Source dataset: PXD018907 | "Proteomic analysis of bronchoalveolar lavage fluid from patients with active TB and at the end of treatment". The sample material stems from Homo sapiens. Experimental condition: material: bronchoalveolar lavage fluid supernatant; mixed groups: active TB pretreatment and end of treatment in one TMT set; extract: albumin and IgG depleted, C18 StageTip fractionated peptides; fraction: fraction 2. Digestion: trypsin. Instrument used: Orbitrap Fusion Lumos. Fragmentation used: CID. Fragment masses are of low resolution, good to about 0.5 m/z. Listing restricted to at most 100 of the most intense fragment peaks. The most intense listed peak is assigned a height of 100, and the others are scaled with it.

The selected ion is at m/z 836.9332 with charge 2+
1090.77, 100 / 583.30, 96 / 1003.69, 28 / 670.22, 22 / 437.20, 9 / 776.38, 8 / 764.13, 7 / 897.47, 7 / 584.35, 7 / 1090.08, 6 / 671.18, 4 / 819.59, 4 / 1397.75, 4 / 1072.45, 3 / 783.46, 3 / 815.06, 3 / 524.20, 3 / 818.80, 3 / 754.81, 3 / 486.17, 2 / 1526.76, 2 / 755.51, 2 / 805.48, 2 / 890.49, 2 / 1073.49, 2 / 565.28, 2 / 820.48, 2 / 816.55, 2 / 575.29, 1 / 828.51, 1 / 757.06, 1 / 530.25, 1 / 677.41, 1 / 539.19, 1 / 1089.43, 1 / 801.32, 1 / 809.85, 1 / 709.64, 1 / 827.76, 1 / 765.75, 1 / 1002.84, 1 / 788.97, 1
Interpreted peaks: y4 486.17, y5 583.30, y6 670.22, y7 783.46, y8 897.47, b6 776.38, b7 890.49, b8 1003.69, b9 1090.77, b12 1397.75, b13 1526.76, b9-H2O 1072.45, y5 M+1 584.35, y6 M+1 671.18
Proposed sequence: [+229.1629]-SEGSSVNLSPPLEQ, 99%
Share of listed intensity explained: 82%; Bond coverage: 7 of 13; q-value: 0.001; Residues the ladder does not order: S1-V6, P11-L12